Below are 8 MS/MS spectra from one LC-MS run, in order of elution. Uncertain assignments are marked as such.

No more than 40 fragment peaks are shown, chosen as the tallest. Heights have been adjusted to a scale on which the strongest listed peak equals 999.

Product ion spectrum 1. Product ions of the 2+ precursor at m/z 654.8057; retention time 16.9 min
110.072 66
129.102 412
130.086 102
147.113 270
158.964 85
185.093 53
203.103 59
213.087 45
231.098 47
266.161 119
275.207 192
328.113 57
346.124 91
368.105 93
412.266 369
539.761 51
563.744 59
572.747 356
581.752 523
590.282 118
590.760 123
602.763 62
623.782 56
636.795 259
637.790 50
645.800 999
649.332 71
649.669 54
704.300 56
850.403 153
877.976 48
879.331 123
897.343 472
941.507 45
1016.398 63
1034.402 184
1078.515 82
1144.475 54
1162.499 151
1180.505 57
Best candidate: ETDITEADHKK and a sodium ion in place of a proton (+21.982 Da), position not fixed by the fragments
How sure: strong
Close rivals: n/a
Assigned peaks:
- 110.072: immonium H
- 129.102: y1-H2O
- 130.086: y1-NH3
- 147.113: y1
- 203.103: a2
- 213.087: b2-H2O
- 231.098: b2
- 266.161: int. HK
- 275.207: y2
- 328.113: b3-H2O
- 346.124: b3
- 412.266: y3
- 539.761: y9 2+
- 572.747: b10-H2O 2+
- 581.752: b10 2+
- 590.282: y10 2+
- 645.800: p-H2O 2+
- 850.403: y7
- 879.331: b8-H2O
- 897.343: b8
- 1016.398: b9-H2O
- 1034.402: b9
- 1078.515: y9
- 1162.499: b10

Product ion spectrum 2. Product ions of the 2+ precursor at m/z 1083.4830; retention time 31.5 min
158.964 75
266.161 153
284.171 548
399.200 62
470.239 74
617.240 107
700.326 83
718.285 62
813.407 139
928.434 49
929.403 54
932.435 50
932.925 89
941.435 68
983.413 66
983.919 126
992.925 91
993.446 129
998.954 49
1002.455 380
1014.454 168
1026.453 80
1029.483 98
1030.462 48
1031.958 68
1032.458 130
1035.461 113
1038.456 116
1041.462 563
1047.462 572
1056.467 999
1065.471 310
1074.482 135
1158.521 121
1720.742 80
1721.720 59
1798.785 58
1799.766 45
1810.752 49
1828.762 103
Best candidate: unassigned

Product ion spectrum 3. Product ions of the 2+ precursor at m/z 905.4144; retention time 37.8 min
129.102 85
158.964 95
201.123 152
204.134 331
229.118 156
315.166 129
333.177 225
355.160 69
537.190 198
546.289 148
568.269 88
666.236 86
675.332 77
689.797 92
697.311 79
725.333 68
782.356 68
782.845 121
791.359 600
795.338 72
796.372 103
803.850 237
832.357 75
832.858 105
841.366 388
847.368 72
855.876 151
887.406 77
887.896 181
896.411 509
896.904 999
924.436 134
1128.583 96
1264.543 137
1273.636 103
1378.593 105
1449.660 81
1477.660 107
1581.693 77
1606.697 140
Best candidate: VENGDENKQVENVEGK, carrying a sodium ion in place of a proton (+21.982 Da) at an undetermined site
How sure: strong
Close rivals: n/a
Assigned peaks:
- 129.102: y1-H2O
- 201.123: a2
- 204.134: y2
- 229.118: b2
- 315.166: a3
- 333.177: y3
- 537.190: b5
- 546.289: y5
- 666.236: b6
- 675.332: y6
- 689.797: b12 2+
- 697.311: y12-NH3 2+
- 725.333: y13-H2O 2+
- 782.356: y14-H2O 2+
- 782.845: y14-NH3 2+
- 791.359: y14 2+
- 795.338: b14-NH3 2+
- 803.850: b14 2+
- 832.357: b15 2+
- 832.858: b15 2+ isotope
- 847.368: y15-NH3 2+
- 855.876: y15 2+
- 896.411: p-H2O 2+
- 896.904: p-NH3 2+
- 1264.543: b11
- 1273.636: y11
- 1378.593: b12
- 1449.660: y13-H2O
- 1477.660: b13
- 1606.697: b14

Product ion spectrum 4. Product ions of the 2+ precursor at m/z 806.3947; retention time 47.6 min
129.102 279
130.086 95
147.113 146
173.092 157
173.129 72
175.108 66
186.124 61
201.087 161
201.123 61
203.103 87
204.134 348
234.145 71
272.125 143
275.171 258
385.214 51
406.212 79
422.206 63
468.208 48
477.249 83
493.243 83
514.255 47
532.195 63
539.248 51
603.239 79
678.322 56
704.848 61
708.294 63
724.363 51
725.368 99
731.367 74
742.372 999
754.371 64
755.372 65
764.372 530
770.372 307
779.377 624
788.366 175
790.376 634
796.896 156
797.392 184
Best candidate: TTSLEK(+162.05)PSEAMAGK
How sure: strong
Close rivals: n/a
Assigned peaks:
- 129.102: y1-H2O
- 130.086: y1-NH3
- 147.113: y1
- 175.108: a2
- 186.124: y2-H2O
- 203.103: b2
- 204.134: y2
- 272.125: b3-H2O
- 275.171: y3
- 406.212: y4
- 477.249: y5
- 514.255: b5-H2O
- 790.376: y8
- 797.392: p-H2O 2+

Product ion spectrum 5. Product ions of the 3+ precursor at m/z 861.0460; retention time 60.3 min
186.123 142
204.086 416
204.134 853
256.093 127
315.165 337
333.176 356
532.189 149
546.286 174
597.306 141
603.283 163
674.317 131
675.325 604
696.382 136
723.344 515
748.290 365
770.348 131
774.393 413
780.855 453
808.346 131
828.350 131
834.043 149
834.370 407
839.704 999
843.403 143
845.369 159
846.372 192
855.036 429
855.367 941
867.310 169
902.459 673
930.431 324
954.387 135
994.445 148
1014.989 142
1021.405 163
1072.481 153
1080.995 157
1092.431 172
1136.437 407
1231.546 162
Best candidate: GTDM(+15.99)DEKVEN(+0.98)GDENKQVENVEGK
How sure: strong
Close rivals: n/a
Assigned peaks:
- 186.123: y2-H2O
- 204.134: y2
- 256.093: b3-H2O
- 315.165: y3-H2O
- 333.176: y3
- 546.286: y5
- 675.325: y6
- 723.344: y13 2+
- 774.393: y7
- 780.855: y14 2+
- 839.704: p-CH4SO 3+
- 845.369: y15 2+
- 855.036: p-H2O 3+
- 855.367: p-NH3 3+
- 902.459: y8
- 1021.405: b9
- 1072.481: y19-NH3 2+
- 1080.995: y19 2+
- 1136.437: b10

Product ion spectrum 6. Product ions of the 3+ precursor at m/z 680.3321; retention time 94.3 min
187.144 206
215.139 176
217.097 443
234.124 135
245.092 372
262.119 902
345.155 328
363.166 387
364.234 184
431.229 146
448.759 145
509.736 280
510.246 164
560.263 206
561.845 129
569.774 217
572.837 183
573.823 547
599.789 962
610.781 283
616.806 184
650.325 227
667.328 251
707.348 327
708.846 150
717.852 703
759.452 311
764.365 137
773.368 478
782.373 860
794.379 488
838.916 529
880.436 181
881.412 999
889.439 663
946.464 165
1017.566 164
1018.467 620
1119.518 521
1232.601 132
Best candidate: FNTLETTLTHSSGPASYGR
How sure: very strong
Close rivals: n/a
Assigned peaks:
- 187.144: int. TL-CO
- 215.139: int. TL
- 234.124: a2
- 245.092: b2-NH3
- 262.119: b2
- 345.155: b3-H2O
- 363.166: b3
- 509.736: y10 2+
- 560.263: y11 2+
- 616.806: y12 2+
- 650.325: y6
- 667.328: y13 2+
- 707.348: y7
- 708.846: y14-H2O 2+
- 717.852: y14 2+
- 773.368: y15-H2O 2+
- 782.373: y15 2+
- 794.379: y8
- 838.916: y16 2+
- 880.436: y17-H2O 2+
- 881.412: y9
- 889.439: y17 2+
- 946.464: y18 2+
- 1018.467: y10
- 1119.518: y11
- 1232.601: y12

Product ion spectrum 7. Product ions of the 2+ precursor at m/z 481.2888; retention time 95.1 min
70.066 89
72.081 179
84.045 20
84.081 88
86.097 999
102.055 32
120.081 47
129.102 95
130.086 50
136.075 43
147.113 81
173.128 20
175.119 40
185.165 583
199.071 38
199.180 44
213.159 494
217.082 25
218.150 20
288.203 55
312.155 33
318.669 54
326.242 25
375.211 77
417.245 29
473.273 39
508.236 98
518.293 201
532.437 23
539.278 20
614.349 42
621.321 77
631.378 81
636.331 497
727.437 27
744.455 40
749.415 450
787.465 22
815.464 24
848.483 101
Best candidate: LVLPGELAK and a sodium ion in place of a proton (+21.982 Da), position not fixed by the fragments
How sure: strong
Close rivals: n/a
Assigned peaks:
- 70.066: immonium P
- 72.081: immonium V
- 84.081: immonium K-NH3
- 86.097: immonium L/I
- 129.102: y1-H2O
- 130.086: y1-NH3
- 147.113: y1
- 185.165: a2
- 213.159: b2
- 218.150: y2
- 318.669: y6 2+
- 326.242: b3
- 375.211: y7 2+
- 539.278: y5
- 636.331: y6
- 749.415: y7
- 787.465: a8
- 815.464: b8
- 848.483: y8

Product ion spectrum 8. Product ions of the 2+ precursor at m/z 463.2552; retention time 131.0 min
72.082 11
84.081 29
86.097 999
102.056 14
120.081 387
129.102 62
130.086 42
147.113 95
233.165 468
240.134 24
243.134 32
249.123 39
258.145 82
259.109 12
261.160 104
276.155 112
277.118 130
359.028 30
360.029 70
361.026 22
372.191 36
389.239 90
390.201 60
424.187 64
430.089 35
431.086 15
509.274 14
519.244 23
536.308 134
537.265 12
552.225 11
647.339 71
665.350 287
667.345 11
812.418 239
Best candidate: LFEFLEK
How sure: very strong
Close rivals: n/a
Assigned peaks:
- 84.081: immonium K-NH3
- 86.097: immonium L/I
- 102.056: immonium E
- 120.081: immonium F
- 129.102: y1-H2O
- 130.086: y1-NH3
- 147.113: y1
- 233.165: a2
- 243.134: int. LE
- 249.123: int. FE-CO
- 258.145: y2-H2O
- 259.109: int. FE-H2O
- 261.160: b2
- 276.155: y2
- 277.118: int. FE
- 372.191: b3-H2O
- 389.239: y3
- 390.201: b3
- 424.187: int. FEF
- 519.244: int. EFLE
- 536.308: y4
- 647.339: y5-H2O
- 665.350: y5
- 812.418: y6

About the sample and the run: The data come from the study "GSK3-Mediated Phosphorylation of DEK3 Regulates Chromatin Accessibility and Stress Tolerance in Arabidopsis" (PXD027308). The sample under study is from Arabidopsis thaliana. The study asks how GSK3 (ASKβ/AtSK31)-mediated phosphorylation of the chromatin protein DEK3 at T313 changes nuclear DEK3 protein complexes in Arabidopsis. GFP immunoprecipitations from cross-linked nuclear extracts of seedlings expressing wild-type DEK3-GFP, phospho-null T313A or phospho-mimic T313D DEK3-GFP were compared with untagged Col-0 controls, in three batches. Experimental condition: material: seedling nuclei; time: 10 days old; genotype: DEK3-GFP wild type; treatment: GFP immunoprecipitation; extract: anti-GFP pull-down of cross-linked nuclear extract. The peptides come from proteins digested with trypsin. Setup: Q Exactive, HCD.